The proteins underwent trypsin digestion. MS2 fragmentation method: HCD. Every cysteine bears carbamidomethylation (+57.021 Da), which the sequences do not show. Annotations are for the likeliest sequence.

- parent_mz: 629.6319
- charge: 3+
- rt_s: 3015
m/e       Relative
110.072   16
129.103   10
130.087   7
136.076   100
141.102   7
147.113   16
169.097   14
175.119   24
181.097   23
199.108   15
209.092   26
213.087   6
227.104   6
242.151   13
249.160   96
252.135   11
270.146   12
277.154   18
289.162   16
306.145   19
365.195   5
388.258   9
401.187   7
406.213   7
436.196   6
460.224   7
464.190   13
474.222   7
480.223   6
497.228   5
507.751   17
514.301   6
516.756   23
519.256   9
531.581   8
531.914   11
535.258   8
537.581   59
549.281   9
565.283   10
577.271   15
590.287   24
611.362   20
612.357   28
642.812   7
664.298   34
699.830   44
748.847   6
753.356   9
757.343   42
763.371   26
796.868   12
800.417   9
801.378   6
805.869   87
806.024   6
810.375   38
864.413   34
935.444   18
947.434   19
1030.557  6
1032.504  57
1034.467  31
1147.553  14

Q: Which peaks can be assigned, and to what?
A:
| m/z | ion |
|---|---|
| 175.119 | y1 +R |
| 289.162 | y2 +N |
| 519.256 | y4 +TE |
| 590.287 | y5 +A |
| 753.356 | y6 +Y |
| 810.375 | y7 +G |
| 947.434 | y8 +H |
| 474.222 | y8++ |
| 1034.467 | y9 +S |
| 1147.553 | y10 +L |
| 642.812 | y11++ +H |
| 699.830 | y13++ +GG |
| 757.343 | y14++ +D |
| 805.869 | y15++ +P |
| 537.581 | y15+++ |
| 277.154 | b2 +YL |
| 796.868 | y15-H2O++ |
| 249.160 | a2 |
| 213.087 | int. PD |
| 365.195 | int. GGHL |
| 464.190 | int. PDGGH |
| 577.271 | int. PDGGHL |
| 110.072 | H immonium |
| 136.076 | Y immonium |

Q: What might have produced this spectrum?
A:
1. YLPDGGHLSHGYATENR (firm)